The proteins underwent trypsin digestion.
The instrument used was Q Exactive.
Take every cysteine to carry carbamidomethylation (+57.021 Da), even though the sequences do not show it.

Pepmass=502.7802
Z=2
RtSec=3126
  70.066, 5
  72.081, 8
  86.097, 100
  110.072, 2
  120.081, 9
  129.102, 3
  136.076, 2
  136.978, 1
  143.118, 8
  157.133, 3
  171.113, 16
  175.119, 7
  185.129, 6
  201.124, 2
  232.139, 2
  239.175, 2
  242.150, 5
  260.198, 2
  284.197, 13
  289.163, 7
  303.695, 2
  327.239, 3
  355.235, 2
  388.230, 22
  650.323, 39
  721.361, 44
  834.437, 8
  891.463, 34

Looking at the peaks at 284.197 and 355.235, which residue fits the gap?
Gap of 71.038 observed, consistent with residue mass 71.037 for alanine (A).

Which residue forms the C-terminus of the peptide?
It is arginine (R).

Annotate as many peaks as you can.
175.119 y1 +R, 232.139 y2 +G, 289.163 y3 +G, 388.230 y4 +V, 650.323 y6 +FD, 721.361 y7 +A, 834.437 y8 +L, 891.463 y9 +G, 171.113 b2 +IG, 284.197 b3 +L, 355.235 b4 +A, 143.118 a2, 327.239 a4, 157.133 int(LA-CO), 185.129 int(LA), 242.150 int(GLA), 72.081 immonium V, 86.097 immonium L/I, 120.081 immonium F

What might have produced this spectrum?
1. IGLAFDVGGR	secure, 99%

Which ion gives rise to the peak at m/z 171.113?
The peak at m/z 171.113 comes from b2, that is, the first 2 residues (IG), charge 1+.

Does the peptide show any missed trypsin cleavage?
None were missed.